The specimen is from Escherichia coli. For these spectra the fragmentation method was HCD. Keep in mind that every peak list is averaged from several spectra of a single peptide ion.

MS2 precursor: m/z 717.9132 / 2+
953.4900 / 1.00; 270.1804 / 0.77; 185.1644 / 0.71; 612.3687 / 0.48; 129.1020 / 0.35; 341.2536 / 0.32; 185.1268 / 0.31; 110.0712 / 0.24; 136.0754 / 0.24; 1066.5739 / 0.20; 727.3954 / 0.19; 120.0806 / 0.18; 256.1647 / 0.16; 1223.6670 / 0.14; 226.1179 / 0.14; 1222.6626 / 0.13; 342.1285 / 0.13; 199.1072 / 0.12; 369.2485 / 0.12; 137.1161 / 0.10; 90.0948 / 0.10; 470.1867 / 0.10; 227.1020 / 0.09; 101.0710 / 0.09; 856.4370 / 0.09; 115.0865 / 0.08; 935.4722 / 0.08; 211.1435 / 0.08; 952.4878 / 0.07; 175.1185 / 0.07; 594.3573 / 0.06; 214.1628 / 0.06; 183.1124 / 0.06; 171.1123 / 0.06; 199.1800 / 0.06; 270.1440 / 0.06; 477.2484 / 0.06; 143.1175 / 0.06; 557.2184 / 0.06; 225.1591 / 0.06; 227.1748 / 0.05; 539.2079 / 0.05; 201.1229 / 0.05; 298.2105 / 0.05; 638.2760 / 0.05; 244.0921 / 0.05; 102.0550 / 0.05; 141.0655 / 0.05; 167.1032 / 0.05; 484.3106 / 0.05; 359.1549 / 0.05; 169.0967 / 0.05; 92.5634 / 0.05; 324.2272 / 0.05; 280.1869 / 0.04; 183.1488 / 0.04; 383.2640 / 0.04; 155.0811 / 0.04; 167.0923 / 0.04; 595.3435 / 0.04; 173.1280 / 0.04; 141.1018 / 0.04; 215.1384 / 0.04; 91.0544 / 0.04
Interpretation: LVGVIPEDQSVLR(+10)
Chance of being right: 99%
Runners-up: none in contention
Bond coverage: 10 of 12
Protein match: Septum site-determining protein MinD (minD, P0AEZ3)
Protein's organism: Escherichia coli
Peak labels: 953.4900 = y8; 270.1804 = b3; 185.1644 = a2; 612.3687 = y5; 341.2536 = a4; 185.1268 = y1; 1066.5739 = y9; 727.3954 = y6; 256.1647 = internal-VGV; 1223.6670 = y11 iso1; 1222.6626 = y11; 342.1285 = internal-PED; 199.1072 = internal-PE-CO; 369.2485 = b4; 470.1867 = internal-PEDQ; 227.1020 = internal-PE; 101.0710 = immonium Q; 856.4370 = y7; 935.4722 = y8-H2O; 211.1435 = internal-IP; 594.3573 = y5-H2O; 477.2484 = y8^2; 557.2184 = internal-PEDQS; 298.2105 = y2; 244.0921 = internal-DQ; 102.0550 = immonium E; 484.3106 = y4; 183.1488 = internal-IP-CO; 595.3435 = y5-NH3